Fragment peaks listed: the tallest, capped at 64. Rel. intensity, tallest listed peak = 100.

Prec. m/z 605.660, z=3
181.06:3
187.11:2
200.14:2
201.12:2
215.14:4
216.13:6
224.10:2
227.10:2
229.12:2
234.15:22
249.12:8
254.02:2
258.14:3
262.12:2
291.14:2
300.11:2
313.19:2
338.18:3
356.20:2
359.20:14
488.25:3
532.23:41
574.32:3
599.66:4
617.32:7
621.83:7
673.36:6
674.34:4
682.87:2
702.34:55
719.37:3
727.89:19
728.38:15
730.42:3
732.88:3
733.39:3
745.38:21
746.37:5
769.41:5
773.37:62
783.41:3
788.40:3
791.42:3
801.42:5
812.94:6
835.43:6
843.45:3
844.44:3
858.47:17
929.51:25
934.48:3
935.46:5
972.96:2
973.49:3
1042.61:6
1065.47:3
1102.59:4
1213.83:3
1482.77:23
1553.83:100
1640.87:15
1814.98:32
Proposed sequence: RC(cam)SAGLGALAQRPGSVSK
Match confidence: high, 99%
Molecular formula: C74H131N27O24S
Explained intensity: 51%
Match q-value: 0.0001
Species: Homo sapiens
Neutral mass: 1813.958 Da
Marked peaks:
773.37  b8
702.34  b7
532.23  b5
929.51  y9
1482.77  b15
234.15  y2
745.38  a8
858.47  y8
1640.87  y17-H2O
1042.61  y10
216.13  y2-H2O
599.66  p-H2O^3+
674.34  a7
574.32  y6
791.42  b16^2+
730.42  y7
732.88  b15-H2O^2+
313.19  int. LAQ
300.11  b2-NH3
187.11  int. SV
356.20  int. AQR

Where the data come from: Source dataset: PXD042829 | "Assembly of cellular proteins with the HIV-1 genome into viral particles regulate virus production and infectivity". Organism: Homo sapiens. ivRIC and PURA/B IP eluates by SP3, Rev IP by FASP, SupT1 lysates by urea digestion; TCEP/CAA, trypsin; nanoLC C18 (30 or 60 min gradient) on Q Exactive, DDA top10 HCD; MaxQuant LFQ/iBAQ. Recorded for this sample: strain: SupT1; material: Flag immunoprecipitate from cell lysate. Protease for the digest: trypsin. Which instrument? Q Exactive. Where isotope peaks gave a fragment's charge, it was converted to its singly charged m/z.